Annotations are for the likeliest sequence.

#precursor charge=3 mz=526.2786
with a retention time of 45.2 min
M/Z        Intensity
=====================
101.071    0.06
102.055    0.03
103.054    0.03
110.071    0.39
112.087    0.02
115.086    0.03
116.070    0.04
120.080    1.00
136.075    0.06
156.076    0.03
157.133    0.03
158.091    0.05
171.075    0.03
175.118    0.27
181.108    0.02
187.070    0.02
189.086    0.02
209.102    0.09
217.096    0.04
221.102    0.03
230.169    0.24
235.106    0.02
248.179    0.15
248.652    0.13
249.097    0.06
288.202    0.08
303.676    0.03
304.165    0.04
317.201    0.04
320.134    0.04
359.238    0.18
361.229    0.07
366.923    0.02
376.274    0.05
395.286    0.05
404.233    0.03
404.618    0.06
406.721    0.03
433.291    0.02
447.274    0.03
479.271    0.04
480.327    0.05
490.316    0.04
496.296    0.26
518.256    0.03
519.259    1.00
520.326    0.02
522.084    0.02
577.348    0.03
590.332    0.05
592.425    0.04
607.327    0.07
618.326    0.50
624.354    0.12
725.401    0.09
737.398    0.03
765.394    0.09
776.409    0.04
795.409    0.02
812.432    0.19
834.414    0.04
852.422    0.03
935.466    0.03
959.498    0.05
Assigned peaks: y1 (175.12) | y2 (288.20) | y3 (359.24) | y4 (496.30) | y4^2 (248.65) | y5 (624.35) | y6 (725.40) | y7 (812.43) | y7^2 (406.72) | y8 (959.50) | b1 (317.20) | b2 (404.23) | b3 (519.26) | b4 (618.33) | b5 (765.39) | b6 (852.42) | y1-17 (158.09) | y4-17 (479.27) | y5-17 (607.33) | y5-17^2 (304.17) | y7-17 (795.41) | b6-18 (834.41) | b7-18 (935.47) | a4 (590.33) | a5 (737.40) | int ST-18 (171.08) | int HA-28 (181.11) | int ST (189.09) | int HA (209.10) | int FS-18 (217.10) | int FS (235.11) | imm. Q (101.07) | imm. H (110.07) | imm. R-17 (112.09) | imm. F (120.08) | whole tag (230.17)
Best candidate: [+229.1629]-SSDVFSTQHALR
Est. probability: 99%
PTMs: a TMT 6/10/11-plex tag on the N-terminus
Monoisotopic mass: 1575.8208 Da
Bond coverage: 11 of 11
Protein: Chromosome-associated kinesin KIF4 (Kif4, P33174)
Protein positions: 508-519
Order not fixed by the main ion series: none

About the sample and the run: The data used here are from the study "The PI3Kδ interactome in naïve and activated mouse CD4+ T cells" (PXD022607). Species: Mus musculus. Conditions of this sample: material: CD4+ T cell blasts; extract: streptavidin affinity purification; mixed: p110δ-AviTag vs control pull-down, unstimulated vs TCR-stimulated. Digestion enzyme: trypsin. Instrument: Q Exactive Plus; fragmentation: HCD.